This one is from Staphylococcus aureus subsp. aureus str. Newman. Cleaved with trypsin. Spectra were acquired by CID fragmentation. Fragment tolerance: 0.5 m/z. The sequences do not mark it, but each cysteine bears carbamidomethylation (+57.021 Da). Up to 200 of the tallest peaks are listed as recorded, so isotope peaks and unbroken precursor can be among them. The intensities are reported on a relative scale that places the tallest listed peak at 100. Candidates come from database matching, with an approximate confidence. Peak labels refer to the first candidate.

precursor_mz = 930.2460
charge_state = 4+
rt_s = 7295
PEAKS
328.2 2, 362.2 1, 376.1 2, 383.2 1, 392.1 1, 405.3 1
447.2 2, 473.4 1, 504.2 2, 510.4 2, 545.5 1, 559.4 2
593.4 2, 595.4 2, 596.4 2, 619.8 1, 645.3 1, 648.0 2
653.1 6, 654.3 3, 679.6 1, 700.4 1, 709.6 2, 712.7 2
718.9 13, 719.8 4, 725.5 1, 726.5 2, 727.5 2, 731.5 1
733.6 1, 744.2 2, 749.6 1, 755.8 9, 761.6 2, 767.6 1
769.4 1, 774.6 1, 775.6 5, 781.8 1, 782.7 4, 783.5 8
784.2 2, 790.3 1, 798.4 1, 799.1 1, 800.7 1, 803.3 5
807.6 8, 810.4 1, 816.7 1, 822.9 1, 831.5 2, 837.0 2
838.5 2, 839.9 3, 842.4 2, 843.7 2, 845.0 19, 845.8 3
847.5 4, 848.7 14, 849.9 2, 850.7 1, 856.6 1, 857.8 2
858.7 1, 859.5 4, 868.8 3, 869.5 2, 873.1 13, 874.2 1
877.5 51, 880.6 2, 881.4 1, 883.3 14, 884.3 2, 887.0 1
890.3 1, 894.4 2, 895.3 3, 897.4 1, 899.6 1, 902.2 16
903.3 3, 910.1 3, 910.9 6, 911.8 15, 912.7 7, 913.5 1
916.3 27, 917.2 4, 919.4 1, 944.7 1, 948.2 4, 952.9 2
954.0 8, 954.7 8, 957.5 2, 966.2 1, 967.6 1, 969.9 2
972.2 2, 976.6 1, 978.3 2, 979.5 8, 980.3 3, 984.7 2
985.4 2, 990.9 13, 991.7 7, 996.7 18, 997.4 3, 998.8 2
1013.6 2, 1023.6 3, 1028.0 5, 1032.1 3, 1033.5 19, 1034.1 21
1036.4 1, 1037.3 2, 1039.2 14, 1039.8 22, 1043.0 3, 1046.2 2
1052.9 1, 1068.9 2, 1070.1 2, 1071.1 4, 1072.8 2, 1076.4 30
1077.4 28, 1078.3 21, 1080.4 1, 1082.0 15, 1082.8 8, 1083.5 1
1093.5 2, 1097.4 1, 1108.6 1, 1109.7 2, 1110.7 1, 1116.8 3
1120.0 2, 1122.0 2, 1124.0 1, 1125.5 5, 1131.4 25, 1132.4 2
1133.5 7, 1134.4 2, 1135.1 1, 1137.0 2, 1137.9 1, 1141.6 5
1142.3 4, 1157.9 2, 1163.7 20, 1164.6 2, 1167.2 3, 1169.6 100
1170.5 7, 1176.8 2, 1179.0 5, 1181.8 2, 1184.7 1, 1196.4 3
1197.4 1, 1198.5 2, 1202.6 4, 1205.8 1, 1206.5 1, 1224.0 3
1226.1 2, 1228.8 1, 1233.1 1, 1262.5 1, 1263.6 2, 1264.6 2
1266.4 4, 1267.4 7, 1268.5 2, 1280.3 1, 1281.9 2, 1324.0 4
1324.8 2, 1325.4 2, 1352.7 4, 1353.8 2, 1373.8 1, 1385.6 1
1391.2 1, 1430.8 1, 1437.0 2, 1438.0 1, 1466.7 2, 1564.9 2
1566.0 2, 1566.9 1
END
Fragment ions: 726.5 y6, 911.8 y15 2+, 979.5 y16 2+, 1141.6 y19 2+, 845.0 y21 3+, 883.3 y22 3+, 916.3 y23 3+, 996.7 y25 3+, 1082.0 y27 3+, 1131.4 y28 3+, 328.2 b3, 859.5 b7, 842.4 b7-NH3, 755.8 y19-H2O 3+ or y19-NH3 3+, 877.5 y22-H2O 3+ or y22-NH3 3+, 1076.4 y27-H2O 3+ or y27-NH3 3+, 1169.6 y29 3+ or b10-NH3
Putative IDs:
  LVDFQQQIVDHIQPVK(+8)QEFIPAER(+10)DEALVER(+10) (0.85)
  LVDFQQQIVDHIQPVKQEFIPVERDEALVER (0.15)
The evidence is split between these peptides.
Monoisotopic mass: 3716.9520 Da; Share of listed intensity explained: 36%; Bond coverage: 11 of 30; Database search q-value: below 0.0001; Protein match: Polyribonucleotide nucleotidyltransferase (pnp, A6QGH3); Residues: 215-245; Taxon: Staphylococcus aureus; Neutral mass: 3716.955 Da